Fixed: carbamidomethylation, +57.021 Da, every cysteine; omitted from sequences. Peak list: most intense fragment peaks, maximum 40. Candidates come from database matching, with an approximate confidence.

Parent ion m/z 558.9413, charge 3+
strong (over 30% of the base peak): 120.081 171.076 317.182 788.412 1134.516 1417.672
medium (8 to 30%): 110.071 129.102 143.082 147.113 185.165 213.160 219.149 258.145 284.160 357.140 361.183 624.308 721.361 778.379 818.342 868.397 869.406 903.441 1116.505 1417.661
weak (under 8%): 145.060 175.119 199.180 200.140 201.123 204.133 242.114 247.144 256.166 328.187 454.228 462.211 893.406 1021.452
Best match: SGLP(+15.99)GLP(+15.99)GADGPP(+15.99)GHP(+15.99)GK, moderate, 70%
Assigned peaks: y12 at 1134.52 | int P(+15.99)G at 171.08 | y3 at 317.18 | y15 at 1417.67 | int GLP(+15.99) at 284.16 | y6 at 624.31 | y8 at 778.38 | y7 at 721.36 | y12-H2O at 1116.51 | int P(+15.99)GAD at 357.14 | H immonium at 110.07 | y1 at 147.11 | b3 at 258.15 | y1-H2O at 129.10 | y7++ at 361.18 | int P(+15.99)G-CO at 143.08 | int P(+15.99)GA at 242.11 | int P(+15.99)GLP(+15.99)G at 454.23 | y9 at 893.41 | b2 at 145.06 | y11 at 1021.45 | y2 at 204.13

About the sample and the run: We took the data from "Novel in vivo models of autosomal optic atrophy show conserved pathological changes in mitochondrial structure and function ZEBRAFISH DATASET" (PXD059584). The sample is from Danio rerio. The peptides come from proteins digested with trypsin. Acquisition instrument: Q Exactive. Processing: isotope clusters collapsed and converted to charge 1; other peaks left as measured.